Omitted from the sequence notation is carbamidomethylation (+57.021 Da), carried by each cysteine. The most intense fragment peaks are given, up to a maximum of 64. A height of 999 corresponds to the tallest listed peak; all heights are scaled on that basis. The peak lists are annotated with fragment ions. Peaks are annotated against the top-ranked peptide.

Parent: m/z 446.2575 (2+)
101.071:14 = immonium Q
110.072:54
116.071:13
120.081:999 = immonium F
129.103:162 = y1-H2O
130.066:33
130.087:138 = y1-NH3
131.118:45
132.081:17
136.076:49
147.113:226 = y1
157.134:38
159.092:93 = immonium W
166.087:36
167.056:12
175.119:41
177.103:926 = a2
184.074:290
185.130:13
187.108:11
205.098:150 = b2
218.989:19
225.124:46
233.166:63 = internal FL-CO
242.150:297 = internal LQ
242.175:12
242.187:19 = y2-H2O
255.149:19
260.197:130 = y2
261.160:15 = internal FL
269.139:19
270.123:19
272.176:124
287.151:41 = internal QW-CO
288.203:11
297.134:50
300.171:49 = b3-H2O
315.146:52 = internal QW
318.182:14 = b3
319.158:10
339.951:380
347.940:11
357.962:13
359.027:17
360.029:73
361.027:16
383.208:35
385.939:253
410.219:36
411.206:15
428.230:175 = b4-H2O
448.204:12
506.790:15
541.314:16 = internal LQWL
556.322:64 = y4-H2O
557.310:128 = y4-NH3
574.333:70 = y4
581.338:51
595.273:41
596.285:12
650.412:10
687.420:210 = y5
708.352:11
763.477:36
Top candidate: GFLQWLK
Match confidence: strong
Mods: none | Formula: C45H66N10O9 | Calculated mass: 890.5014 Da | Matched intensity: 67% | Backbone bonds with an ion: 4 of 6 | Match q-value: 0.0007 | Species: Neurospora crassa | Residues the ladder does not order: G1-F2, Q4-W5

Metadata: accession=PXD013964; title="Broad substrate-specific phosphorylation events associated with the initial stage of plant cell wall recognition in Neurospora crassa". Biological source: Neurospora crassa. Conditions of this sample: strain: FGSC 2489; genotype: wild type; medium: Vogel's salts, pre-grown on 2% sucrose; treatment: D-xylose; dose: 2 mM; time: 2 minute. The proteins were cleaved with trypsin. Which instrument? Q Exactive.